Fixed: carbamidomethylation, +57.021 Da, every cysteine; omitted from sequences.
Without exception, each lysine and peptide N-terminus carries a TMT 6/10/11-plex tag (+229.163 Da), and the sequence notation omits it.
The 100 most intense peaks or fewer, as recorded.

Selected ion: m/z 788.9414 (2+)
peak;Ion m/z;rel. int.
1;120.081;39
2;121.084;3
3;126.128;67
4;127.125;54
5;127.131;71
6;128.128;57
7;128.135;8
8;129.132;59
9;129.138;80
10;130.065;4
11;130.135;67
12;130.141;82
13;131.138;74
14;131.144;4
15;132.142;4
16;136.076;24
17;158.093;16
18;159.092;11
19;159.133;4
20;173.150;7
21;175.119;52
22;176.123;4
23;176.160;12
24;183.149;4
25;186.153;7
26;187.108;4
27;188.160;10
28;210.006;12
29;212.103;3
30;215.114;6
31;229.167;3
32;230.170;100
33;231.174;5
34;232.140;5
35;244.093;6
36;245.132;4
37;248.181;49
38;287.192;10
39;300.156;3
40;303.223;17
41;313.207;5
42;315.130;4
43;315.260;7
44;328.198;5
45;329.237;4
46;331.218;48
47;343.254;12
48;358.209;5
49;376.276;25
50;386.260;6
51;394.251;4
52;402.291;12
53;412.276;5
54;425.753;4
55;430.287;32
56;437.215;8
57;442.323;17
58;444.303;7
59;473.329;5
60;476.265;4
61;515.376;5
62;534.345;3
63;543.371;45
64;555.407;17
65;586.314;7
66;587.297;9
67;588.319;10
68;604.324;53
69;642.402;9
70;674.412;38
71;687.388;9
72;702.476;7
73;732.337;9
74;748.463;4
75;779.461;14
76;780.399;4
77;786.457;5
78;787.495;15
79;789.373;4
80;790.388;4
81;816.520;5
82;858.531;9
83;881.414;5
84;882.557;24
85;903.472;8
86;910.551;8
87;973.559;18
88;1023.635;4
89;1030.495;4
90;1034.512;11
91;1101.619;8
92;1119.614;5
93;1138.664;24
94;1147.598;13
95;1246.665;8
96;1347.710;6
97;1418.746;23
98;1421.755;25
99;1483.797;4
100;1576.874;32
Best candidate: TVLMLADQMIGR
Assignment confidence: 99%
Calculated monoisotopic mass: 1575.8680 Da
Precursor mass error: +0.2 ppm
Matched intensity: 67%
Backbone bonds with an ion: 9 of 11
Identified fragments:
* 126.13 = reporter ion
* 127.13 = reporter ion
* 127.13 = reporter ion
* 128.13 = reporter ion
* 128.14 = reporter ion
* 129.13 = reporter ion
* 129.14 = reporter ion
* 130.14 = reporter ion
* 130.14 = reporter ion
* 131.14 = reporter ion
* 131.14 = reporter ion
* 132.14 = reporter ion isotope
* 158.09 = y1-17
* 175.12 = y1
* 176.12 = y1 isotope
* 215.11 = y2-17
* 230.17 = cleaved tag
* 231.17 = cleaved tag isotope
* 232.14 = y2
* 300.16 = internal-LAD
* 303.22 = a1
* 315.13 = internal-ADQ
* 328.20 = y3-17
* 331.22 = b1
* 402.29 = a2
* 412.28 = b2-18
* 430.29 = b2
* 476.27 = y4
* 515.38 = a3
* 543.37 = b3
* 587.30 = y5-17
* 604.32 = y5
* 674.41 = b4
* 858.53 = b6
* 903.47 = y8
* 973.56 = b7
* 1034.51 = y9
* 1101.62 = b8
* 1147.60 = y10
* 1246.67 = y11
* 1576.87 = precursor

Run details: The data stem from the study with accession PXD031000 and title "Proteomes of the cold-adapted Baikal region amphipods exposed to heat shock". The sample: organism: Eulimnogammarus cyaneus; material: whole body; mixed conditions: heat shock (24.6 °C, 24 h), control 6 °C before and after exposition, pooled reference. Peptides were generated by digestion with trypsin. The instrument used was Q Exactive. Fragment peaks have been charge-reduced to 1+ wherever their charge could be determined.